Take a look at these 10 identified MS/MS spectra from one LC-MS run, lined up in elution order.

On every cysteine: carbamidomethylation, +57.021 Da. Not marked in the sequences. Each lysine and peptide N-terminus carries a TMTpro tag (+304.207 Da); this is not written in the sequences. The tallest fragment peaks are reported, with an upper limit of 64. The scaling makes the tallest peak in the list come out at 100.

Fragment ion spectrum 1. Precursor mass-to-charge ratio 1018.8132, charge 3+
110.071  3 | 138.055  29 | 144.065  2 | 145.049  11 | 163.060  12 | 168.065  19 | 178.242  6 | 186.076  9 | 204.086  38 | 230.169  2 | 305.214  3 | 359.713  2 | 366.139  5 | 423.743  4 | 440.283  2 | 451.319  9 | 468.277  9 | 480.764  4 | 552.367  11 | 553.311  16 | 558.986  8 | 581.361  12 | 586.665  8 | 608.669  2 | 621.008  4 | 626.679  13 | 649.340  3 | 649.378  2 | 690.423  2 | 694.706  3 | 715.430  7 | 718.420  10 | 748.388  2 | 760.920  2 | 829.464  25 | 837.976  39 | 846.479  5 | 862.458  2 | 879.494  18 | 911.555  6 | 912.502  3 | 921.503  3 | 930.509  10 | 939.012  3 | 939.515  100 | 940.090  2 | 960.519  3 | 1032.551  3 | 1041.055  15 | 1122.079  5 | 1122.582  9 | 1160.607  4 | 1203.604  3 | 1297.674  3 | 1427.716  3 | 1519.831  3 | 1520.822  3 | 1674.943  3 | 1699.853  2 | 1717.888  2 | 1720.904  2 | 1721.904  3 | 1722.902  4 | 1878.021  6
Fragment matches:
m/z 451.319: y1
m/z 552.367: y2
m/z 715.430: y3
m/z 468.277: b1
m/z 581.361: b2
m/z 718.420: b3
m/z 359.713: b3 2+
m/z 846.479: b4
m/z 423.743: b4 2+
m/z 960.519: b5
m/z 480.764: b5 2+
m/z 939.515: y5-H2O
m/z 440.283: a1
m/z 690.423: a3
m/z 138.055: ox HexNAc fragment
m/z 144.065: ox HexNAc fragment
m/z 168.065: ox HexNAc-2H2O
m/z 186.076: ox HexNAc-H2O
m/z 204.086: ox HexNAc
m/z 366.139: ox HexHexNAc
m/z 558.986: Y0 3+
m/z 626.679: Y1 3+
m/z 748.388: Y3 3+
m/z 837.976: Y0 2+
m/z 1041.055: Y2 2+
m/z 1122.079: Y3 2+
m/z 1674.943: Y0
m/z 1878.021: Y1
m/z 110.071: imm. H
m/z 305.214: cleaved tag
m/z 1122.582: Y3 2+ 13C
Call: YIHQN(+1378.48)YTK via the M+1 peak
Assignment confidence: 90%
Also possible: n/a
Formula: C117[13C]14H207N17[15N]4O60
Explained intensity: 69%
From protein: Procollagen-lysine,2-oxoglutarate 5-dioxygenase 1 (PLOD1, Q02809)

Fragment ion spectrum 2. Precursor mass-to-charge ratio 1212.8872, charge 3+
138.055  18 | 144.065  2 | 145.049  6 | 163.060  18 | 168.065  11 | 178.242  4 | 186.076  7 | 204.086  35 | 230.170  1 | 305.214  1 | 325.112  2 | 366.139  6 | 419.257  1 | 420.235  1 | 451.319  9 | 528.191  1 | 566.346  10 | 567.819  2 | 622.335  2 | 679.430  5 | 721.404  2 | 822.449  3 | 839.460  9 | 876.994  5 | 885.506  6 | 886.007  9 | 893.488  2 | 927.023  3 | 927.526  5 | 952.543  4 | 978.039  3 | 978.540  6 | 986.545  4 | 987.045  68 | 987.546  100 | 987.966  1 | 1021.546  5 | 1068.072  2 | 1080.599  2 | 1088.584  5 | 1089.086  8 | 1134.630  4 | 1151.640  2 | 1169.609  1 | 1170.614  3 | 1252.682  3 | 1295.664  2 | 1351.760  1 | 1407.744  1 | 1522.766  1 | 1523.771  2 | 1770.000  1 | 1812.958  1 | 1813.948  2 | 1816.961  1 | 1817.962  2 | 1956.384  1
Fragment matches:
m/z 451.319: y1
m/z 566.346: y2
m/z 679.430: y3
m/z 839.460: y4
m/z 420.235: y4 2+
m/z 952.543: y5
m/z 1080.599: y6
m/z 1151.640: y7
m/z 1252.682: y8
m/z 1351.760: y9
m/z 419.257: b1
m/z 138.055: ox HexNAc fragment
m/z 144.065: ox HexNAc fragment
m/z 168.065: ox HexNAc-2H2O
m/z 186.076: ox HexNAc-H2O
m/z 204.086: ox HexNAc
m/z 366.139: ox HexHexNAc
m/z 528.191: ox Hex2HexNAc
m/z 885.506: Y0 2+
m/z 987.045: Y1 2+
m/z 1088.584: Y2 2+
m/z 1169.609: Y3 2+
m/z 1770.000: Y0
m/z 305.214: cleaved tag
m/z 886.007: Y0 2+ 13C
m/z 987.546: Y1 2+ 13C
m/z 1089.086: Y2 2+ 13C
Call: N(+1864.63)VTAQICIDK via the M+2 peak
Assignment confidence: 90%
Also possible: n/a
Formula: C134[13C]14H250N18[15N]4O78S
Explained intensity: 77%
From protein: Collagen alpha-1(VI) chain (COL6A1, P12109)

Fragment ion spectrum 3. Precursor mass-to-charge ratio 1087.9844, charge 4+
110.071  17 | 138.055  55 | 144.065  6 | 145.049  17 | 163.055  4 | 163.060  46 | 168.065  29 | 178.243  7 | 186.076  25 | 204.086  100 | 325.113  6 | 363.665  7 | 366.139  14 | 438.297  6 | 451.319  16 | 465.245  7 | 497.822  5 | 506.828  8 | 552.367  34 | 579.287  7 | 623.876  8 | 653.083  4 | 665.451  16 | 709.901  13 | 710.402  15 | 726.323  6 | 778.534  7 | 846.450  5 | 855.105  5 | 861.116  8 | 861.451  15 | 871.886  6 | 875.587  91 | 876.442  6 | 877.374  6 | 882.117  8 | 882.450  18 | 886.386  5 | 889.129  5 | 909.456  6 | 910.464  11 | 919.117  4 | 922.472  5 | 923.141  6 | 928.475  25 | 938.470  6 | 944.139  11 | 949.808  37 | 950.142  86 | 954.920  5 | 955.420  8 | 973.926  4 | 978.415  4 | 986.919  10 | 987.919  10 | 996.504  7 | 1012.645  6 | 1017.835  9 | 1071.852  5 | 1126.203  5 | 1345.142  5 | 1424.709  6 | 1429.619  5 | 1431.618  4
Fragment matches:
m/z 451.319: y1
m/z 552.367: y2
m/z 665.451: y3
m/z 778.534: y4
m/z 875.587: y5
m/z 438.297: y5 2+
m/z 1012.645: y6
m/z 506.828: y6 2+
m/z 623.876: y8 2+
m/z 709.901: y10 2+
m/z 846.450: y13 2+
m/z 465.245: b1
m/z 579.287: b2
m/z 726.323: b3
m/z 497.822: y6-H2O 2+
m/z 138.055: ox HexNAc fragment
m/z 144.065: ox HexNAc fragment
m/z 168.065: ox HexNAc-2H2O
m/z 186.076: ox HexNAc-H2O
m/z 204.086: ox HexNAc
m/z 366.139: ox HexHexNAc
m/z 882.117: Y0 3+
m/z 949.808: Y1 3+
m/z 110.071: imm. H
m/z 710.402: y10 2+ 13C
m/z 882.450: Y0 3+ 13C
m/z 950.142: Y1 3+ 13C
Call: CNM(+15.99)IN(+1702.58)GTDGDSFHPLITK via the M+2 peak
Assignment confidence: 90%
Also possible: n/a
Formula: C165[13C]14H290N28[15N]4O86S2
Explained intensity: 67%
From protein: Lysosome membrane protein 2 (SCARB2, Q14108)

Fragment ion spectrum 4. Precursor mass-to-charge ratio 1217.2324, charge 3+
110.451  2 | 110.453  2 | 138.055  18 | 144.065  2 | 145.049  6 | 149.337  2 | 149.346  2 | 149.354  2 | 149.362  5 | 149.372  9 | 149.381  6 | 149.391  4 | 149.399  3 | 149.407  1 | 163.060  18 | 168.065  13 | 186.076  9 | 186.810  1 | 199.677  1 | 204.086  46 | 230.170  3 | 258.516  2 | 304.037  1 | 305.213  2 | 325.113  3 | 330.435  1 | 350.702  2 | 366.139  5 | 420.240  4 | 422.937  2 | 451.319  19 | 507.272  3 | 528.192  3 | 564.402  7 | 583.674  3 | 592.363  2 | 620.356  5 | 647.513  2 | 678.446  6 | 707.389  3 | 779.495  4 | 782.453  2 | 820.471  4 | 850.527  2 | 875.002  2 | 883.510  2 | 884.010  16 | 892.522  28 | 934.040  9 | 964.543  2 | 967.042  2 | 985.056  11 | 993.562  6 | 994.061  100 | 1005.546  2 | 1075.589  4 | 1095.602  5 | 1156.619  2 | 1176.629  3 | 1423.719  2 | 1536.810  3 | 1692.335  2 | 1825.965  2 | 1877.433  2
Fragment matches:
m/z 451.319: y1
m/z 564.402: y2
m/z 678.446: y3
m/z 779.495: y4
m/z 850.527: y5
m/z 420.240: b1
m/z 507.272: b2
m/z 620.356: b3
m/z 707.389: b4
m/z 820.471: b5
m/z 1005.546: b7
m/z 592.363: a3
m/z 138.055: ox HexNAc fragment
m/z 144.065: ox HexNAc fragment
m/z 168.065: ox HexNAc-2H2O
m/z 186.076: ox HexNAc-H2O
m/z 204.086: ox HexNAc
m/z 366.139: ox HexHexNAc
m/z 528.192: ox Hex2HexNAc
m/z 892.522: Y0 2+
m/z 994.061: Y1 2+
m/z 1095.602: Y2 2+
m/z 1176.629: Y3 2+
m/z 305.213: cleaved tag
Call: DSLSIN(+1864.63)ATNIK via the M+1 peak
Assignment confidence: 90%
Also possible: n/a
Formula: C135[13C]14H252N18[15N]4O80
Explained intensity: 66%
From protein: Epidermal growth factor receptor (EGFR, P00533)

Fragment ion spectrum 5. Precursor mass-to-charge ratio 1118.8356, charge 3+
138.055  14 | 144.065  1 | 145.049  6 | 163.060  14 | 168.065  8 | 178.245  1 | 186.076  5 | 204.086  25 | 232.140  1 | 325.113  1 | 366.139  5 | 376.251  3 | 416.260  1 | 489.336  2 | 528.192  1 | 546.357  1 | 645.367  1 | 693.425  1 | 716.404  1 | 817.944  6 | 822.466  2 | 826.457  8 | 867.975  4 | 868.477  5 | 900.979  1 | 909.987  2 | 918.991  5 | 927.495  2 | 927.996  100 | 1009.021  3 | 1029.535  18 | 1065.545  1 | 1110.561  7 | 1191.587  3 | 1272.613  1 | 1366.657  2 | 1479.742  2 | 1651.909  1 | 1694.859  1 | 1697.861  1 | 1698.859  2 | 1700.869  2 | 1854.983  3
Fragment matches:
m/z 232.140: y2
m/z 416.260: y4
m/z 645.367: y6
m/z 716.404: y7
m/z 376.251: b1
m/z 489.336: b2
m/z 546.357: b3
m/z 693.425: b4
m/z 822.466: b5
m/z 138.055: ox HexNAc fragment
m/z 144.065: ox HexNAc fragment
m/z 168.065: ox HexNAc-2H2O
m/z 186.076: ox HexNAc-H2O
m/z 204.086: ox HexNAc
m/z 366.139: ox HexHexNAc
m/z 528.192: ox Hex2HexNAc
m/z 826.457: Y0 2+
m/z 927.996: Y1 2+
m/z 1029.535: Y2 2+
m/z 1110.561: Y3 2+
m/z 1191.587: Y4 2+
m/z 1272.613: Y5 2+
m/z 1651.909: Y0
m/z 1854.983: Y1
Call: ALGFEN(+1702.58)ATQALGR
Assignment confidence: 90%
Also possible: n/a
Formula: C130[13C]7H225N21[15N]2O72
Explained intensity: 78%
From protein: Galectin-3-binding protein (LGALS3BP, Q08380)

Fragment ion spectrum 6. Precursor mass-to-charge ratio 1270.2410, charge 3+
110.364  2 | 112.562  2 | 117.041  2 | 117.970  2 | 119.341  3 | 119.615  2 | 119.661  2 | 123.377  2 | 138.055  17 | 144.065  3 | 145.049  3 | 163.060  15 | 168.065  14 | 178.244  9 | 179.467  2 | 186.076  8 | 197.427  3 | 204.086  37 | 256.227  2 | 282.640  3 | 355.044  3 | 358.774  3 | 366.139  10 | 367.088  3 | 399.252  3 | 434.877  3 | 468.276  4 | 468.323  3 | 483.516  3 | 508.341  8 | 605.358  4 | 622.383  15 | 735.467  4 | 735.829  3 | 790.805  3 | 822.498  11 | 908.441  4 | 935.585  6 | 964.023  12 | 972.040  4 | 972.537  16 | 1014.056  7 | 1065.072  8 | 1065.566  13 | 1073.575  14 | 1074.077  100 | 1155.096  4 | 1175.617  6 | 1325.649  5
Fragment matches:
m/z 508.341: y2
m/z 622.383: y3
m/z 735.467: y4
m/z 822.498: y5
m/z 935.585: y6
m/z 468.276: b1
m/z 908.441: b4
m/z 605.358: y3-NH3
m/z 138.055: ox HexNAc fragment
m/z 144.065: ox HexNAc fragment
m/z 168.065: ox HexNAc-2H2O
m/z 186.076: ox HexNAc-H2O
m/z 204.086: ox HexNAc
m/z 366.139: ox HexHexNAc
m/z 972.537: Y0 2+
m/z 1074.077: Y1 2+
m/z 1175.617: Y2 2+
Call: YYN(+1864.63)YTLSINGK
Assignment confidence: 90%
Also possible: n/a
Formula: C148[13C]14H256N18[15N]4O80
Explained intensity: 65%
From protein: N-acetylglucosamine-6-sulfatase (GNS, P15586)

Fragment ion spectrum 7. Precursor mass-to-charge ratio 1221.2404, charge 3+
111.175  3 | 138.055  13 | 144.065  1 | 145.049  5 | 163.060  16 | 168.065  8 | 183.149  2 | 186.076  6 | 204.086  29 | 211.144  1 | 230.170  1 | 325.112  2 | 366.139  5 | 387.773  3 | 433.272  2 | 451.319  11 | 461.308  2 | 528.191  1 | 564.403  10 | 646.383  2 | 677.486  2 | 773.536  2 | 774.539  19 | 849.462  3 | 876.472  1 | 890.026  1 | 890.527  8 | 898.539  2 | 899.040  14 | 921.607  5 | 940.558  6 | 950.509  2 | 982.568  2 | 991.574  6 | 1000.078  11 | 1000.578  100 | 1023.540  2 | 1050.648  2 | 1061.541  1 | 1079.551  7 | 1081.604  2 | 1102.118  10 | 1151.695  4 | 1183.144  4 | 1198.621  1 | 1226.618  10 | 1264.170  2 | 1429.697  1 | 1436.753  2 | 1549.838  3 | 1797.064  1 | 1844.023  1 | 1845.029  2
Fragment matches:
m/z 451.319: y1
m/z 564.403: y2
m/z 677.486: y3
m/z 774.539: y4
m/z 387.773: y4 2+
m/z 921.607: y5
m/z 461.308: y5 2+
m/z 1050.648: y6
m/z 1151.695: y7
m/z 433.272: b1
m/z 646.383: b3
m/z 876.472: b5
m/z 1023.540: b6
m/z 138.055: ox HexNAc fragment
m/z 144.065: ox HexNAc fragment
m/z 168.065: ox HexNAc-2H2O
m/z 186.076: ox HexNAc-H2O
m/z 204.086: ox HexNAc
m/z 366.139: ox HexHexNAc
m/z 528.191: ox Hex2HexNAc
m/z 899.040: Y0 2+
m/z 1000.578: Y1 2+
m/z 1102.118: Y2 2+
m/z 1183.144: Y3 2+
m/z 1264.170: Y4 2+
m/z 1797.064: Y0
m/z 183.149: internal PI-CO
m/z 211.144: internal PI
Call: QN(+1864.63)VTEFPIIK
Assignment confidence: 90%
Also possible: n/a
Formula: C141[13C]14H255N17[15N]4O77
Explained intensity: 72%
From protein: Thioredoxin domain-containing protein 16 (TXNDC16, Q9P2K2)

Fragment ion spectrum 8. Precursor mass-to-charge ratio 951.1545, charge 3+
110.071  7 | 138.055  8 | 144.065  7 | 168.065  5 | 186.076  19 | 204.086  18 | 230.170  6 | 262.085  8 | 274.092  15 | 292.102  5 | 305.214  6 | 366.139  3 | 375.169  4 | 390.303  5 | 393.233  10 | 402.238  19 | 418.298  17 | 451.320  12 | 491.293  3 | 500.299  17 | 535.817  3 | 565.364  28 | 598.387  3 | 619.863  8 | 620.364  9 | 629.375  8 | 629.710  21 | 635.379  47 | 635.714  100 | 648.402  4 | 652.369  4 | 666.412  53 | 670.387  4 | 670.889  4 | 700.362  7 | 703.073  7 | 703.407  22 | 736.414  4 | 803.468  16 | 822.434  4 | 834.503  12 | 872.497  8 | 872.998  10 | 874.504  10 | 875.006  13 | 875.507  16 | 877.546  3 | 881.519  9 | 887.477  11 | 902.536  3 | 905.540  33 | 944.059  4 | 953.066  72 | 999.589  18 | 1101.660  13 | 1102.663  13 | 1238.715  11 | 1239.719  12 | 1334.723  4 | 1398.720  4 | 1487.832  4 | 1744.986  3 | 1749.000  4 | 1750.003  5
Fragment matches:
m/z 451.320: y1
m/z 803.468: y4
m/z 402.238: y4 2+
m/z 902.536: y5
m/z 999.589: y6
m/z 500.299: y6 2+
m/z 535.817: y7 2+
m/z 418.298: b1
m/z 565.364: b2
m/z 666.412: b3
m/z 834.503: b5
m/z 905.540: b6
m/z 1101.660: b8
m/z 1238.715: b9
m/z 619.863: b9 2+
m/z 670.387: b10 2+
m/z 393.233: y4-H2O 2+
m/z 491.293: y6-H2O 2+
m/z 648.402: b3-H2O
m/z 390.303: a1
m/z 877.546: a6
m/z 138.055: ox HexNAc fragment
m/z 144.065: ox HexNAc fragment
m/z 168.065: ox HexNAc-2H2O
m/z 186.076: ox HexNAc-H2O
m/z 204.086: ox HexNAc
m/z 274.092: ox NeuAc-H2O
m/z 292.102: ox NeuAc
m/z 366.139: ox HexHexNAc
m/z 635.379: Y0 3+
m/z 703.073: Y1 3+
m/z 110.071: imm. H
m/z 305.214: cleaved tag
m/z 620.364: b9 2+ 13C
m/z 635.714: Y0 3+ 13C
m/z 670.889: b10 2+ 13C
m/z 1102.663: b8 13C
m/z 1239.719: b9 13C
Call: IFTPAAPVHTNK and O-linked sugar of composition HexNAc1Hex1NeuAc2 (+947.323 Da), position not fixed by the fragments
Assignment confidence: 90%
Also possible: n/a

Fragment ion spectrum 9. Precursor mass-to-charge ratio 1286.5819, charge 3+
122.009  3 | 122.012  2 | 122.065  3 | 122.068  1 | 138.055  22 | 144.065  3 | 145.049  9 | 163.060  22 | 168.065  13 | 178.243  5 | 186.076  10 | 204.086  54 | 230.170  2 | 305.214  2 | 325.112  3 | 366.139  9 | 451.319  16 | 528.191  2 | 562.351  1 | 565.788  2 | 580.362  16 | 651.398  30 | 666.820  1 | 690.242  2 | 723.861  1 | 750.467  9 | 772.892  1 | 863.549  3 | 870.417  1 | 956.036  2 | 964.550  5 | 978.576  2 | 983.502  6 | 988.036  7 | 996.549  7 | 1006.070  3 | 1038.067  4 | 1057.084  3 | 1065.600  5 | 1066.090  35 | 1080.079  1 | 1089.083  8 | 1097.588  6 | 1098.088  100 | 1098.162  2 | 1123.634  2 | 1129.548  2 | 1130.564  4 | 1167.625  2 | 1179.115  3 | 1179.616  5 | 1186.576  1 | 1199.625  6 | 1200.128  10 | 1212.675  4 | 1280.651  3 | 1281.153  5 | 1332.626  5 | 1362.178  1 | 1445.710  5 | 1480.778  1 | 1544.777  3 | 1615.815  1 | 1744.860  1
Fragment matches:
m/z 451.319: y1
m/z 580.362: y2
m/z 651.398: y3
m/z 750.467: y4
m/z 863.549: y5
m/z 978.576: y6
m/z 1065.600: y7
m/z 1212.675: y8
m/z 1129.548: b7
m/z 562.351: y2-H2O
m/z 138.055: ox HexNAc fragment
m/z 144.065: ox HexNAc fragment
m/z 168.065: ox HexNAc-2H2O
m/z 186.076: ox HexNAc-H2O
m/z 204.086: ox HexNAc
m/z 366.139: ox HexHexNAc
m/z 528.191: ox Hex2HexNAc
m/z 996.549: Y0 2+
m/z 1098.088: Y1 2+
m/z 1199.625: Y2 2+
m/z 1280.651: Y3 2+
m/z 305.214: cleaved tag
m/z 1200.128: Y2 2+ 13C
m/z 1281.153: Y3 2+ 13C
Call: N(+1864.63)M(+15.99)TLFSDLVAEK via the M+1 peak
Assignment confidence: 90%
Also possible: n/a
Formula: C146[13C]14H264N18[15N]4O82S
Explained intensity: 66%
From protein: Collagen alpha-2(VI) chain (COL6A2, P12110)

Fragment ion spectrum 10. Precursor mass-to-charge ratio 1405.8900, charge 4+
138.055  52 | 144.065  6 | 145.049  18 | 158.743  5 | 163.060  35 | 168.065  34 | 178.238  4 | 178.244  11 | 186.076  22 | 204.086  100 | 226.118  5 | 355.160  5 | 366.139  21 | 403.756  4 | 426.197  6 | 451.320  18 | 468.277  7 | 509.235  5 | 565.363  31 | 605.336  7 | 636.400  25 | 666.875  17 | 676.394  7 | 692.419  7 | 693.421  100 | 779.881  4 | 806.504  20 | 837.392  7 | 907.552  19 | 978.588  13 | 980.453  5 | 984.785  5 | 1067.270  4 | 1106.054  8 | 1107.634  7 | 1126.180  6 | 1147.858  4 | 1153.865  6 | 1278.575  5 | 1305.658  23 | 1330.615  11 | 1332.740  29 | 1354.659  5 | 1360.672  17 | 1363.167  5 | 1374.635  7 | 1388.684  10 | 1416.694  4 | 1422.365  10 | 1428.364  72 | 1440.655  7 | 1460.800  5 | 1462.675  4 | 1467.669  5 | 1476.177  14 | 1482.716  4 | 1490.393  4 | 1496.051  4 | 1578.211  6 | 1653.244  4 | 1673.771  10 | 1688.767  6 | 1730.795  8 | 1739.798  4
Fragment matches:
m/z 451.320: y1
m/z 565.363: y2
m/z 636.400: y3
m/z 693.421: y4
m/z 806.504: y5
m/z 403.756: y5 2+
m/z 907.552: y6
m/z 978.588: y7
m/z 1107.634: y8
m/z 1332.740: y10
m/z 666.875: y10 2+
m/z 1460.800: y12
m/z 1106.054: y18 2+
m/z 1305.658: y22 2+
m/z 1363.167: y23 2+
m/z 468.277: b1
m/z 605.336: b2
m/z 1374.635: b21 2+
m/z 676.394: y4-NH3
m/z 1354.659: y23-NH3 2+
m/z 1739.798: b12-NH3
m/z 1330.615: b20-NH3 2+
m/z 138.055: ox HexNAc fragment
m/z 144.065: ox HexNAc fragment
m/z 168.065: ox HexNAc-2H2O
m/z 186.076: ox HexNAc-H2O
m/z 204.086: ox HexNAc
m/z 366.139: ox HexHexNAc
m/z 1360.672: Y0 3+
m/z 1428.364: Y1 3+
m/z 1496.051: Y2 3+
m/z 226.118: internal PQ
m/z 355.160: internal PQE
m/z 426.197: internal APQE
Call: YHYN(+1540.53)CSLLDGTQLFTSHDYGAPQEATLGANK
Assignment confidence: 90%
Also possible: n/a
Formula: C226[13C]14H369N45[15N]4O102S
Explained intensity: 76%
From protein: Peptidyl-prolyl cis-trans isomerase FKBP10 (FKBP10, Q96AY3)

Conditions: Derived from Homo sapiens. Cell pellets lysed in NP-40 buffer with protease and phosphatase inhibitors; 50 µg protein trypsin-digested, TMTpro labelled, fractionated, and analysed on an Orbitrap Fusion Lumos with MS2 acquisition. Sample conditions: strain: GSC456; material: glioblastoma stem cells; health: glioblastoma; fraction: 04. The peptides come from proteins digested with trypsin. Tandem mass spectra were obtained on Orbitrap Fusion Lumos by means of HCD fragmentation.